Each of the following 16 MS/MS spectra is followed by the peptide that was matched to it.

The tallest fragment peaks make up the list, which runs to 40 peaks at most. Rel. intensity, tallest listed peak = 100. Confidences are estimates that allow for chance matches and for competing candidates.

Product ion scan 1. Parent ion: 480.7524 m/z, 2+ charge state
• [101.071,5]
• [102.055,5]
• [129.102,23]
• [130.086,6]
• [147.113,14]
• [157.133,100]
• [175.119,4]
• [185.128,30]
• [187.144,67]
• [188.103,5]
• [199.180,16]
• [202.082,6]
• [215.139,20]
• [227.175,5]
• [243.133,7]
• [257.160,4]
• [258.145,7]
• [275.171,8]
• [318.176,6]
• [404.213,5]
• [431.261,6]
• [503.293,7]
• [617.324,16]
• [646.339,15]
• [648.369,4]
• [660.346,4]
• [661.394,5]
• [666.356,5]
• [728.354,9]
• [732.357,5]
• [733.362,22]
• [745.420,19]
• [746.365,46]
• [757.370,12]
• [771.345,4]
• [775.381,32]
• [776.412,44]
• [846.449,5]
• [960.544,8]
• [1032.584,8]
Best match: TLEGELGNK (prob. 99%)
Precursor error: -2.2 ppm
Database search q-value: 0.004
Annotated peaks: 187.144 a2, 746.365 y7, 129.102 y1-H2O, 215.139 b2, 617.324 y6, 147.113 y1, 728.354 y7-H2O, 431.261 y4, 130.086 y1-NH3, 318.176 y3, 102.055 imm E

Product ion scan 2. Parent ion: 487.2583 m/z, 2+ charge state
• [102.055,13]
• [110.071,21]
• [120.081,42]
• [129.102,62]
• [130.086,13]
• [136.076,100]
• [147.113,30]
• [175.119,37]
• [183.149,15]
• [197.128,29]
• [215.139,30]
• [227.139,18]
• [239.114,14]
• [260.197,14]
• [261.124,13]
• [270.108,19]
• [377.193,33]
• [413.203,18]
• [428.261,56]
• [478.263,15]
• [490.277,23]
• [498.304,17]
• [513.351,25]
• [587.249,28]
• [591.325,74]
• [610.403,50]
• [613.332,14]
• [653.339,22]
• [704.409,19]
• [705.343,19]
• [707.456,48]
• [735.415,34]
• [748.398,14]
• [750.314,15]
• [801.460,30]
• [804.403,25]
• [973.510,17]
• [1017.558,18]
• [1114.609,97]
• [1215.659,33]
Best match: DGPLYGVPR (prob. 99%)
Precursor error: -0.9 ppm
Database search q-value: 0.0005
Annotated peaks: 136.076 imm Y, 591.325 y5, 428.261 y4, 175.119 y1, 801.460 y7, 270.108 b3, 704.409 y6, 973.510 prec

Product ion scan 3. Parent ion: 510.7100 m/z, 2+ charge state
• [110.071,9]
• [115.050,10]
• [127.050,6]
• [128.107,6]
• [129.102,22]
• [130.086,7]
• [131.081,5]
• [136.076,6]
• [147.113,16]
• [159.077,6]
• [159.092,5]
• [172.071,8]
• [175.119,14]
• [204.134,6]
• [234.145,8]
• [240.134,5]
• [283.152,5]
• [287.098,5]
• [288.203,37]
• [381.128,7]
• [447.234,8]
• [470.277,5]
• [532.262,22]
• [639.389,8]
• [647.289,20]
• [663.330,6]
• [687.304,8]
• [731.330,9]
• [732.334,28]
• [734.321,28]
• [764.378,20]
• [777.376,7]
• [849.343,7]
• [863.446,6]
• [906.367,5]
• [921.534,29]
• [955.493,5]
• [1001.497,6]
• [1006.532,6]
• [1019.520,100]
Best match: GGGDSDGNWR (prob. 99%)
Precursor error: -0.2 ppm
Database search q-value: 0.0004
Annotated peaks: 734.321 y6, 532.262 y4, 647.289 y5, 175.119 y1, 115.050 b2, 172.071 b3, 849.343 y7, 159.092 imm W, 906.367 y8, 287.098 b4

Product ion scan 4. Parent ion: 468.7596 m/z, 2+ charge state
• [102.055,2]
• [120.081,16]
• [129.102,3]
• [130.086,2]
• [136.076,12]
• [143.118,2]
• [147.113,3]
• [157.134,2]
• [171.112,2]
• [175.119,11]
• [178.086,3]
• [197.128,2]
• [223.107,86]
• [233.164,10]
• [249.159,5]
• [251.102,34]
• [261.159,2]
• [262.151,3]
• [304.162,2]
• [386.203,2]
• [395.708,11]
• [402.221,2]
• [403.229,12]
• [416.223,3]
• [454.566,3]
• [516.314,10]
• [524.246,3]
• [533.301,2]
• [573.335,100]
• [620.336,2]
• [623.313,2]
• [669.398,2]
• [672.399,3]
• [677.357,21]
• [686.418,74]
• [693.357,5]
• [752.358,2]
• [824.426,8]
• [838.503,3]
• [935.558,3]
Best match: SYIGIVER (prob. 99%)
Precursor error: -3.2 ppm
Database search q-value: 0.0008
Annotated peaks: 573.335 y5, 223.107 a2, 686.418 y6, 251.102 b2, 136.076 imm Y, 403.229 y3, 175.119 y1, 516.314 y4, 171.112 int IG, 102.055 imm E, 304.162 y2, 143.118 int IG-CO, 386.203 y3-NH3, 669.398 y6-NH3

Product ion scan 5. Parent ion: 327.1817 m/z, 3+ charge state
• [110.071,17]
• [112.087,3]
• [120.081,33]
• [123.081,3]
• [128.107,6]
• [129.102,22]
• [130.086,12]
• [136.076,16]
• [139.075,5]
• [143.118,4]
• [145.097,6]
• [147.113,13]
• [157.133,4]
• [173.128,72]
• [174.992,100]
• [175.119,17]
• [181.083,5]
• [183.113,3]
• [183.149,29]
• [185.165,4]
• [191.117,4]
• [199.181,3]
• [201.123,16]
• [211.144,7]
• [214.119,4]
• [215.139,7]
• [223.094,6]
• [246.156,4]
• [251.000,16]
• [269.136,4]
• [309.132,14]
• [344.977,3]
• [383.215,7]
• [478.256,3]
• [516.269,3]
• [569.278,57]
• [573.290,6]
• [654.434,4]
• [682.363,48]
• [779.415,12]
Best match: SIPLGEHAR (prob. 99%)
Precursor error: -1.4 ppm
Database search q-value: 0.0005
Annotated peaks: 173.128 a2, 569.278 y5, 682.363 y6, 183.149 int IP-CO, 110.071 imm H, 175.119 y1, 201.123 b2, 779.415 y7, 211.144 int IP, 383.215 y3, 246.156 y2, 112.087 imm R-NH3, 183.113 b2-H2O

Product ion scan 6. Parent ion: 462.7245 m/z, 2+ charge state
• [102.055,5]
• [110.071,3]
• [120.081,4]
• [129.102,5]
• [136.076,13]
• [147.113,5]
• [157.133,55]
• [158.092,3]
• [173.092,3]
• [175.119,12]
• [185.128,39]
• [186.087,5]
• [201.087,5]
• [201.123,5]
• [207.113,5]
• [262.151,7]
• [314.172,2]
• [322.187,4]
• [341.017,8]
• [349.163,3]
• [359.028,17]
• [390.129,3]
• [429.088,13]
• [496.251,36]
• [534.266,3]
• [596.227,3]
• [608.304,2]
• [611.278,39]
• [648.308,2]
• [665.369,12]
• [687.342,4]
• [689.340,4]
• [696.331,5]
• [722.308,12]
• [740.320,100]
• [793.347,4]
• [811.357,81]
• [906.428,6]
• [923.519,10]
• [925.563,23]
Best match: LAEDYASR (prob. 99%)
Precursor error: -0.4 ppm
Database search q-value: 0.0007
Annotated peaks: 740.320 y6, 811.357 y7, 157.133 a2, 611.278 y5, 185.128 b2, 496.251 y4, 136.076 imm Y, 175.119 y1, 722.308 y6-H2O, 262.151 y2, 102.055 imm E, 201.087 int AE, 793.347 y7-H2O, 173.092 int AE-CO, 158.092 y1-NH3, 314.172 b3

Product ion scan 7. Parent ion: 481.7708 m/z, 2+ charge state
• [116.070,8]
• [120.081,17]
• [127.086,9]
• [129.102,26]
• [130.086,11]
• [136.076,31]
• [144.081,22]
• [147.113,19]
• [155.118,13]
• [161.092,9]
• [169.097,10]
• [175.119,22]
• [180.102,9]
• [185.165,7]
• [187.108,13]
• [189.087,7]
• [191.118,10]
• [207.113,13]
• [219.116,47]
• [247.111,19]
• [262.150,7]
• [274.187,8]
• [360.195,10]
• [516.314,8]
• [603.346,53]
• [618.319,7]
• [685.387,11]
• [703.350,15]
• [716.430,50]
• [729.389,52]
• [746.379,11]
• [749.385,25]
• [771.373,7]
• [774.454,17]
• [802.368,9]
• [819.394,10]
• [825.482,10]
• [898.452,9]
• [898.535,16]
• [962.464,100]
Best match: M(+15.99)VISAAGAVK (prob. 90%)
Precursor error: +0.4 ppm
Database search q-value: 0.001
Annotated peaks: 603.346 y7, 716.430 y8, 219.116 a2, 129.102 y1-H2O, 147.113 y1, 247.111 b2, 130.086 y1-NH3, 360.195 b3, 516.314 y6

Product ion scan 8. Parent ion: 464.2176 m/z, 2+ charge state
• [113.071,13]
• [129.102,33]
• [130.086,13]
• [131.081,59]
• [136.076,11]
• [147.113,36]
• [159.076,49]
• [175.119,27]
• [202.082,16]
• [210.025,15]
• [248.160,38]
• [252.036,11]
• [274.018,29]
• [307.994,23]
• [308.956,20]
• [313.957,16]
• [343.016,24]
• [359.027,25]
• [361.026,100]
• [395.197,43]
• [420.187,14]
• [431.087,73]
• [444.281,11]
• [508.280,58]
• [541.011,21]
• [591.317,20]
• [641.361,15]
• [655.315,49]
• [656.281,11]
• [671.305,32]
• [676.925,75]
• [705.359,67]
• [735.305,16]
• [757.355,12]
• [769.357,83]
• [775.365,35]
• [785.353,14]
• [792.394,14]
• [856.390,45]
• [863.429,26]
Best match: ASNM(+15.99)LM(+15.99)TK (prob. 99%)
Precursor error: +0.5 ppm
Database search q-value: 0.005
Annotated peaks: 769.357 y6, 705.359 y6-CH4SO, 131.081 a2, 508.280 y4, 159.076 b2, 655.315 y5, 856.390 y7, 395.197 y3, 248.160 y2, 147.113 y1, 129.102 y1-H2O, 591.317 y5-CH4SO, 420.187 y7-NH3++, 792.394 y7-CH4SO, 130.086 y1-NH3, 444.281 y4-CH4SO

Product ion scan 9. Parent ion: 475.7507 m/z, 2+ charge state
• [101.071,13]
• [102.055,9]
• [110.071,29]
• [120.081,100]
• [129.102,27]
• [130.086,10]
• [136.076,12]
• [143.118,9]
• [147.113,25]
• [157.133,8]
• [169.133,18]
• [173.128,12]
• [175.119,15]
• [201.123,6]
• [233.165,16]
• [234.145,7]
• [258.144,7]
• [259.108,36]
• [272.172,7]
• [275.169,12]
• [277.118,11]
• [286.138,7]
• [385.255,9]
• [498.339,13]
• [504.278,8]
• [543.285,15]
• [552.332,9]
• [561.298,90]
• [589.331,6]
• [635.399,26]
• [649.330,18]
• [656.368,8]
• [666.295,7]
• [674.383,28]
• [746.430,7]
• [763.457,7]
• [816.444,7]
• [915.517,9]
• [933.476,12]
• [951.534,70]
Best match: (+42.01)-SFIGTQQK (prob. 99%)
Precursor error: -0.1 ppm
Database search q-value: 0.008
Annotated peaks: 120.081 imm F, 561.298 y5, 259.108 b2-H2O, 674.383 y6, 129.102 y1-H2O, 147.113 y1, 543.285 y5-H2O, 101.071 imm Q, 275.169 y2, 277.118 b2, 130.086 y1-NH3, 102.055 a1, 504.278 y4, 656.368 y6-H2O, 258.144 y2-NH3

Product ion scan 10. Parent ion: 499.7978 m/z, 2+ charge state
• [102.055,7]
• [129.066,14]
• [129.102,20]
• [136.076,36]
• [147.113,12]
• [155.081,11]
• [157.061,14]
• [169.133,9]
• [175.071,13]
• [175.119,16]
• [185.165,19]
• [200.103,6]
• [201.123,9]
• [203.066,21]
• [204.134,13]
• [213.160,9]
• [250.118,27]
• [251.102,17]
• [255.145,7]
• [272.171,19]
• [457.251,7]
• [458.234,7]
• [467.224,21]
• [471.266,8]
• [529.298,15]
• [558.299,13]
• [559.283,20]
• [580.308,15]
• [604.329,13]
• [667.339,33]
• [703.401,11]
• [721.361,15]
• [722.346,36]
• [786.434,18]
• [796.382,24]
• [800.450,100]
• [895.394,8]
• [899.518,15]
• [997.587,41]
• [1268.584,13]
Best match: VLEKPLDGK (prob. 90%)
Precursor error: +0.3 ppm
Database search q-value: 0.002
Annotated peaks: 129.102 y1-H2O, 185.165 a2, 786.434 y7, 529.298 y5, 899.518 y8, 204.134 y2, 147.113 y1, 213.160 b2, 102.055 imm E

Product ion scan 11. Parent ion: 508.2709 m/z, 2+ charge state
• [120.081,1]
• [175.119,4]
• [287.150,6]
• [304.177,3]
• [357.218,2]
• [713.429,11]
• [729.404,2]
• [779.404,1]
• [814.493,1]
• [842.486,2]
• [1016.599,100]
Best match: HVNVYDLR (prob. 90%)
Precursor error: +2.5 ppm
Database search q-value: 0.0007
Annotated peaks: 175.119 y1, 779.404 y6

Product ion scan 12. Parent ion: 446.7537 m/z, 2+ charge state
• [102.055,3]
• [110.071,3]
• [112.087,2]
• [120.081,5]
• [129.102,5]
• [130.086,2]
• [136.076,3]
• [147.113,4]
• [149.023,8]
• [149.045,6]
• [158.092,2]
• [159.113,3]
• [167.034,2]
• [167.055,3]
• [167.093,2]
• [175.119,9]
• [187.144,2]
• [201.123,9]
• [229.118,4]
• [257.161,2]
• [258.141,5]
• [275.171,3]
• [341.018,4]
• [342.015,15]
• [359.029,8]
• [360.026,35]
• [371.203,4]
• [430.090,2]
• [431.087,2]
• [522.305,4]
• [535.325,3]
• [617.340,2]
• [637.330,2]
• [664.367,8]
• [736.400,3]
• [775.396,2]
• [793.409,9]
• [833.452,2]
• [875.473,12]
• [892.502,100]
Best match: RVDVFTR (prob. 90%)
Precursor error: +0.2 ppm
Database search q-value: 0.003
Annotated peaks: 892.502 prec, 175.119 y1, 120.081 imm F, 522.305 y4, 371.203 b3, 736.400 y6, 617.340 b5, 637.330 y5, 158.092 y1-NH3, 112.087 imm R-NH3

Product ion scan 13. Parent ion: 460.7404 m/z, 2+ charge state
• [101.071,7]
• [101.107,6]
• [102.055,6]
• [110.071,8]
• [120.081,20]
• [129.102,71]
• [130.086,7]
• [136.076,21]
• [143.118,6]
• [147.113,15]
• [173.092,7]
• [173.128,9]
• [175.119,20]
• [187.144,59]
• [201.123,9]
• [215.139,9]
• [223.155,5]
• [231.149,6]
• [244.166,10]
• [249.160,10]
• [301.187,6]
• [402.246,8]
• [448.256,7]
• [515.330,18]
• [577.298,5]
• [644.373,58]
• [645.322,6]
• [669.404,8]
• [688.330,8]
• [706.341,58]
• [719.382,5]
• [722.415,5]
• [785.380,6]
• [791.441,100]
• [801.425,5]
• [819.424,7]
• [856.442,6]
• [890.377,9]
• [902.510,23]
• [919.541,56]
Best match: TIEEFGPK (prob. 99%)
Precursor error: +1.2 ppm
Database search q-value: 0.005
Annotated peaks: 129.102 y1-H2O, 187.144 a2, 706.341 y6, 120.081 imm F, 147.113 y1, 244.166 y2, 215.139 b2, 688.330 y6-H2O, 448.256 y4, 819.424 y7, 130.086 y1-NH3, 301.187 y3, 102.055 imm E, 101.107 imm K, 577.298 y5

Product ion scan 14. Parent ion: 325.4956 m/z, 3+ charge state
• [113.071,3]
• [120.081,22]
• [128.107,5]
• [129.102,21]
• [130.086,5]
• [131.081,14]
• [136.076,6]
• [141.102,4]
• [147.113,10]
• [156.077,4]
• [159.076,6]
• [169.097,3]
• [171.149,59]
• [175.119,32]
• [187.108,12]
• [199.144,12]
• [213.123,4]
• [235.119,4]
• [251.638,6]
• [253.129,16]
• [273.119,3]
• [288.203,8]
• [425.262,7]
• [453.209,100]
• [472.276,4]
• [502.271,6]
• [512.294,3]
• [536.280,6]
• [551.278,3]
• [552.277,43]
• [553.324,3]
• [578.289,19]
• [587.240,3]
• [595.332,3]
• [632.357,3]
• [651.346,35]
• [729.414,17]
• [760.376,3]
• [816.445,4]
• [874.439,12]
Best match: DVM(+15.99)TSHIR (prob. 90%)
Precursor error: -0.1 ppm
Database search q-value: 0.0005
Annotated peaks: 175.119 y1, 187.108 a2, 288.203 y2, 425.262 y3, 512.294 y4, 760.376 y6, 595.332 y5-H2O

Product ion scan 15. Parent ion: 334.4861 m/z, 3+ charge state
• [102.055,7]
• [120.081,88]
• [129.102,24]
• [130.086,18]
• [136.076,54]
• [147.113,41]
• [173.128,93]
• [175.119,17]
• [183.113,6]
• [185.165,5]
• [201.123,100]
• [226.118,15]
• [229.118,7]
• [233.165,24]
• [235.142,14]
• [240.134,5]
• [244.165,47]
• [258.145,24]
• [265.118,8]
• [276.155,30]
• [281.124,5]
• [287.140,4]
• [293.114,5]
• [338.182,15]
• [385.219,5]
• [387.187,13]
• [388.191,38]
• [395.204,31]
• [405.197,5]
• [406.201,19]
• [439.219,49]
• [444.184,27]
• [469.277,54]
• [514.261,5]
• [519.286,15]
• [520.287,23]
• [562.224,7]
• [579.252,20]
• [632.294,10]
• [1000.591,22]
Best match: GRDDYGYR (prob. 90%)
Precursor error: +0.2 ppm
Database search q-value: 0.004
Annotated peaks: 136.076 imm Y, 395.204 y3, 444.184 b4, 175.119 y1, 338.182 y2

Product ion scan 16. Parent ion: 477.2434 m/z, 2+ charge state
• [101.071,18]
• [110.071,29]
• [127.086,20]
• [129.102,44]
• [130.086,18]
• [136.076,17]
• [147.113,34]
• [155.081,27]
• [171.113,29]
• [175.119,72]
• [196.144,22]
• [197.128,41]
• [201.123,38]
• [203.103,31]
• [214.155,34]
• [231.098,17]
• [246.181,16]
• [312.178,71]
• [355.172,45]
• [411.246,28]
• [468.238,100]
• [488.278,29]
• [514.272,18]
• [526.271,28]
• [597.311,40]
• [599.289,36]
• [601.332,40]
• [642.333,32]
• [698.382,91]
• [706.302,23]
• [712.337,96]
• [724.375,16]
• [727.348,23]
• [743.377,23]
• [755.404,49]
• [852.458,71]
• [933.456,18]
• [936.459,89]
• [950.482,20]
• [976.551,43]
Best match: QLDADVHR (prob. 99%)
Precursor error: -0.4 ppm
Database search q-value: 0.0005
Annotated peaks: 468.238 prec-H2O++, 712.337 y6, 175.119 y1, 312.178 y2, 597.311 y5, 214.155 a2, 110.071 imm H, 411.246 y3, 526.271 y4, 101.071 a1

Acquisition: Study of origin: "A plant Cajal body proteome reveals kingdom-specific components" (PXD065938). The sample was sourced from Nicotiana benthamiana. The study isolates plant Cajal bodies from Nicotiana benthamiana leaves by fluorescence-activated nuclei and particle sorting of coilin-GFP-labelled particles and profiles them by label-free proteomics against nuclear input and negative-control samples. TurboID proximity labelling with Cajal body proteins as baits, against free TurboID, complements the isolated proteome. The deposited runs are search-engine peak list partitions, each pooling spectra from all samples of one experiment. Cleavage enzyme: trypsin. Fragments with a clear isotope pattern were recalculated as singly charged ions.